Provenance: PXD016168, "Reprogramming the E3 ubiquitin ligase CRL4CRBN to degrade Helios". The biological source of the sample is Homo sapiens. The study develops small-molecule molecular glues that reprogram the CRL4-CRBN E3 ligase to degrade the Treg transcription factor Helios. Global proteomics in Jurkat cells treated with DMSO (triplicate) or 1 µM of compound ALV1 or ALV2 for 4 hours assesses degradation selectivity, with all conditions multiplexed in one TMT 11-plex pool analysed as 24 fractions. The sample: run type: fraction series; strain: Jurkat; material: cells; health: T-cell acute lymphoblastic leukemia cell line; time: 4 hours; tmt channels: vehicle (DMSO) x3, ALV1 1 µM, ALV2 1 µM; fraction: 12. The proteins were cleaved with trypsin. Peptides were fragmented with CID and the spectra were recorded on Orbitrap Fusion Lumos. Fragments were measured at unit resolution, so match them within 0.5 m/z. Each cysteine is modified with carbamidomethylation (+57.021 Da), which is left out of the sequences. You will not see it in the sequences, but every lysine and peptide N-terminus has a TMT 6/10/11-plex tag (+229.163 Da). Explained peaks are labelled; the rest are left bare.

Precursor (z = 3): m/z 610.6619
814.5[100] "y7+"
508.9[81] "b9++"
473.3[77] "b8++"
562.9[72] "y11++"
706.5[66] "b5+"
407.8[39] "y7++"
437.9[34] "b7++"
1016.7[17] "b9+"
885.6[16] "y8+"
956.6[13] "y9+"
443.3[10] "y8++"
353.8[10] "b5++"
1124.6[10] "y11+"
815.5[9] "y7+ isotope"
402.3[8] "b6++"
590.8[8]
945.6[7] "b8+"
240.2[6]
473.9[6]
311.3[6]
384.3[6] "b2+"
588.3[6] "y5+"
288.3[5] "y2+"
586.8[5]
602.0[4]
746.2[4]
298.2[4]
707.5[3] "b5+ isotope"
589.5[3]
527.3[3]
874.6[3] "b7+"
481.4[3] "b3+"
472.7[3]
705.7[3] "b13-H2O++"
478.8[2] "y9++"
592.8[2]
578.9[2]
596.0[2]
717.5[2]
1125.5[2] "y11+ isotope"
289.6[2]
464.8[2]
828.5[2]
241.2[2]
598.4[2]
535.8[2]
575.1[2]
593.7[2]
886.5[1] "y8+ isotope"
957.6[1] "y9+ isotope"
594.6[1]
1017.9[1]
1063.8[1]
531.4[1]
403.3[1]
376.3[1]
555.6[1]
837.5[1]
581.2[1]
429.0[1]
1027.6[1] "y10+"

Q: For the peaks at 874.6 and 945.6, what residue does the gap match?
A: Subtraction gives 71.0, which matches the residue mass of alanine (A) (71.0).

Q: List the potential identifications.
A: PGPPQPAAAPEGQDLR
Reliability: very strong

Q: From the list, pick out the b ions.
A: b2, b3, b5, b6, b7, b8 and b9.

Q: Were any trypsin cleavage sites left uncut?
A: Zero.

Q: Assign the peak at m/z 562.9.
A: The peak at m/z 562.9 is assigned to y11++, which represents the last 11 residues (PAAAPEGQDLR), charge 2+.

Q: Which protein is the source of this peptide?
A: Nuclear envelope pore membrane protein POM 121 (POM121, Q96HA1), residues 144 to 159.